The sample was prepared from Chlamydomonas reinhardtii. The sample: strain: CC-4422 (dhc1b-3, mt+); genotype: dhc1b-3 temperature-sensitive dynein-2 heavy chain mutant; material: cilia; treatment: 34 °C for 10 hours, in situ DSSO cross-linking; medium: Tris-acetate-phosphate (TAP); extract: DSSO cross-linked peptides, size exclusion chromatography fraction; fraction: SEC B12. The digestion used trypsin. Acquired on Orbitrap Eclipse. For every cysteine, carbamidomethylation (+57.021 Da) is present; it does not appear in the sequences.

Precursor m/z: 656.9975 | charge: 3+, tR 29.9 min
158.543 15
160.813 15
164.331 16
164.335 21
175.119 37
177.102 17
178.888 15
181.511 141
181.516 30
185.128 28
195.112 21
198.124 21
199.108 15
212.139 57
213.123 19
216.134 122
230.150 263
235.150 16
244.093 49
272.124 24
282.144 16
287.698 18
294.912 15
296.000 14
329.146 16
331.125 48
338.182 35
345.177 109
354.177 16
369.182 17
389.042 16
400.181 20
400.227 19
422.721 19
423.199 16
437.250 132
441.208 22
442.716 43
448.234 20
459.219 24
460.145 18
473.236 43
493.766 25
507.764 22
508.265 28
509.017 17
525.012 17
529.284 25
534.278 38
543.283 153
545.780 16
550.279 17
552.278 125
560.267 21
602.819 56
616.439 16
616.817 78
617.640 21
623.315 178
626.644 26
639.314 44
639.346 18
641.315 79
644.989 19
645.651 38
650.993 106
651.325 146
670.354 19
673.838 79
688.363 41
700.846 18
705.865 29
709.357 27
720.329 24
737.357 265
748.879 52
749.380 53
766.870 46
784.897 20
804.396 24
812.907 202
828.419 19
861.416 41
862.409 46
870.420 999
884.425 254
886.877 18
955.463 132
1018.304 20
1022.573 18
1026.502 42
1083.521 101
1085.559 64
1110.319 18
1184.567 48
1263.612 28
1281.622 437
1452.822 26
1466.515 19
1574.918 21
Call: TKDGASKPTGAAFNADVYR, probability 0.99
Chemical formula: C85H133N25O29
Theoretical neutral mass: 1967.9701 Da
Error: +0.3 ppm
Share of listed intensity explained: 81%
Backbone bonds with an ion: 16 of 18
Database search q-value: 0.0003
Protein match: Uncharacterized protein (CHLRE_08g367550v5, A0A2K3DGZ5)
Protein positions: 80-98
Organism: Chlamydomonas reinhardtii
Observed mass: 1967.971 Da
Labelled peaks:
175.119: y1
198.124: internal SK-H2O
199.108: internal PT
212.139: b2-H2O
213.123: b2-NH3
216.134: internal SK
230.150: b2
244.093: internal DGA
272.124: b6-NH3++
331.125: internal DGAS
338.182: y2
345.177: b3
369.182: y6++
400.181: internal NADV
437.250: y3
442.716: y7++
473.236: b5
507.764: b11++
508.265: b11++ M+1
534.278: b12-H2O++
543.283: b12++
552.278: y4
560.267: b6
616.817: b13++
623.315: y5
641.315: y12++
650.993: prec-H2O+++
651.325: prec-NH3+++
670.354: b7-H2O
673.838: b14++
688.363: b7
700.846: b15-NH3++
709.357: b15++
720.329: y6-NH3
737.357: y6
748.879: y14++
749.380: y14++ M+1
766.870: b16++
804.396: y16-NH3++
812.907: y16++
861.416: y17-H2O++
870.420: y17++
884.425: y7
955.463: y8
1026.502: y9
1083.521: y10
1085.559: b12
1184.567: y11
1263.612: y12-H2O
1281.622: y12